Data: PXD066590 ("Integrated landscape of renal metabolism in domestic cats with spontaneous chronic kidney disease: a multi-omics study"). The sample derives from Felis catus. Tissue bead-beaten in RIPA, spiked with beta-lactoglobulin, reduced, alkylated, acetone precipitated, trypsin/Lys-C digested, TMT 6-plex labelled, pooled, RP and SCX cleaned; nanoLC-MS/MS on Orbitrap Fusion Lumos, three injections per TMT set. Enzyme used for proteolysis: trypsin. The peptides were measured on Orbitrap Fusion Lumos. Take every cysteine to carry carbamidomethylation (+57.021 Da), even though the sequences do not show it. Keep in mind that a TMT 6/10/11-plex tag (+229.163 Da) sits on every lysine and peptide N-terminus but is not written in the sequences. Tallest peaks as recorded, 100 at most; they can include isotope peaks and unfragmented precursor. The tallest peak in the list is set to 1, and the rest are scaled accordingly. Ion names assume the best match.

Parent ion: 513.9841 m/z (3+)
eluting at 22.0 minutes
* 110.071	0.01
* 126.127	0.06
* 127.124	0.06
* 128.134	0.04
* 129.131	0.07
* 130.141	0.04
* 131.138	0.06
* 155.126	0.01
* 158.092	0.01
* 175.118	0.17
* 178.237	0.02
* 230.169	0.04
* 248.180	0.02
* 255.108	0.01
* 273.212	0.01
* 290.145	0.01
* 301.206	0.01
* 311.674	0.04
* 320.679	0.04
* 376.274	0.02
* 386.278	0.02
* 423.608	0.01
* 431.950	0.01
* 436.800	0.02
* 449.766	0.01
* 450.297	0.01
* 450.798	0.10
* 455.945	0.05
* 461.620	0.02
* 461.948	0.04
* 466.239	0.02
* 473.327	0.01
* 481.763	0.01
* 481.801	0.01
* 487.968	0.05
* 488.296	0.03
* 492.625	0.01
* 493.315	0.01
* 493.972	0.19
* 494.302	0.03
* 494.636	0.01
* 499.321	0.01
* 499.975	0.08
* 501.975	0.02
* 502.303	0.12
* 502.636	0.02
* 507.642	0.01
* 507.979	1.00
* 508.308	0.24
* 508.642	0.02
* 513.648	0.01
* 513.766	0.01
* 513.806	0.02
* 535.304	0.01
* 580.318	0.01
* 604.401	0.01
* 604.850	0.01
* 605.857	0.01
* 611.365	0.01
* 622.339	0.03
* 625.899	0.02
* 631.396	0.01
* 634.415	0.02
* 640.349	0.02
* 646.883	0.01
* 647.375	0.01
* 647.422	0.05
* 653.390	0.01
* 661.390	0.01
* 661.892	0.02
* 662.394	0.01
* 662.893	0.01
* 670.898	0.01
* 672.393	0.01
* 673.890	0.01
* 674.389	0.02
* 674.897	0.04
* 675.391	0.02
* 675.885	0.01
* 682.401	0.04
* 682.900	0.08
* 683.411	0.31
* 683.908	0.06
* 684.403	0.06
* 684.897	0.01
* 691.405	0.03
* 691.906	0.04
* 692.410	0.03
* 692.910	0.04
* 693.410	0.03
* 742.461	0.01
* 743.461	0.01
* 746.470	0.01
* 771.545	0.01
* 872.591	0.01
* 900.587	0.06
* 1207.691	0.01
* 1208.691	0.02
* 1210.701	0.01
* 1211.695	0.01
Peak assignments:
precursor-H2O+++: 507.979
b8++: 683.411
precursor-H2O+++ isotope: 508.308
y1: 175.118
b4++: 450.798
tag reporter: 129.131
tag reporter: 131.138
tag reporter: 126.127
b8++ isotope: 683.908
tag reporter: 127.124
b8++ 2nd isotope: 684.403
b4: 900.587
tag reporter: 130.141
tag ion: 230.169
y5-H2O++: 311.674
y5++: 320.679
b8-NH3++: 674.897
tag reporter: 128.134
y5-H2O: 622.339
b7++: 625.899
y5: 640.349
internal-PPRD: 466.239
precursor-H2O+++ 2nd isotope: 508.642
b3++: 386.278
b1: 301.206
a4: 872.591
b5++: 499.321
y2: 290.145
b3: 771.545
y1-NH3: 158.092
y8-H2O++: 611.365
a1: 273.212
Leading candidate: ALKEPPRDR
Match confidence: near certain, 99%
Other candidates: none found
Modified residues: only the fixed ones; Elemental formula: C62[13C]8H120N18[15N]2O18; Calculated monoisotopic mass: 1538.9299 Da; Matched intensity: 63%; Bond coverage: 6 of 8; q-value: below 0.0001; Observed mass: 1538.930 Da; Order taken from the database: L2-K3, P6-R7